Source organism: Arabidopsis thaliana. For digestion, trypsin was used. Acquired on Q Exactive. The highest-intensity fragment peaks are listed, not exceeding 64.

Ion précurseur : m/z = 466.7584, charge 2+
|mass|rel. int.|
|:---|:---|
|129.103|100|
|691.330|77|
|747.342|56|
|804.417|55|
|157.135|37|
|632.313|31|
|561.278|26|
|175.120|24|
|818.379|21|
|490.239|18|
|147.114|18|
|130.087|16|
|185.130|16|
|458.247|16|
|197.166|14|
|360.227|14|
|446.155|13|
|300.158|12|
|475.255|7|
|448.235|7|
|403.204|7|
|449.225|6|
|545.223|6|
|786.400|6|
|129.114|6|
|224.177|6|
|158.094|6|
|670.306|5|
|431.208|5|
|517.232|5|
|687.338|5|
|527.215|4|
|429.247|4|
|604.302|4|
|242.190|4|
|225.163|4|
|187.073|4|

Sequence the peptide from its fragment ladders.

Given a precursor m/z of 466.7584 and a charge of 2+, the neutral mass equals 931.502 Da.

y ions, from the C-terminus, starting at water plus a proton (19.018):
y1 147.114: +128.096 = K
y3 360.227: +213.113 = a gap that fits G + R, or N + V (order open)
y4 475.255: +115.028 = D
y5 604.302: +129.047 = E
y6 691.330: +87.028 = S
y7 804.417: +113.087 = L/I
Last y -> MH+ (whole peptide): 128.09 = K

b fragments, read from the N-terminus, starting with one proton (1.007):
b2 242.190: +241.183 = a gap that fits K + L/I (order open)
b? 687.338: +445.148 = residues left unassigned
b? 786.400: +99.062 = V
From the last b ion to the whole peptide (MH+, less water): 128.10 = K

The complement of y 360.227 lies 114.05 from b 687.338: N

The peptide matched here is KLSEDNVK; its mass is calculated as 931.497 Da. Telling L from I takes more than these masses.

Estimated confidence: high
Ion assignments: 129.103 -> y1-H2O | 130.087 -> y1-NH3 | 147.114 -> y1 | 224.177 -> b2-H2O | 225.163 -> b2-NH3 | 242.190 -> b2 | 360.227 -> y3 | 446.155 -> int(SEDN) | 458.247 -> p-NH3++ | 475.255 -> y4 | 604.302 -> y5 | 670.306 -> b6-NH3 | 687.338 -> b6 | 691.330 -> y6 | 786.400 -> b7 | 804.417 -> y7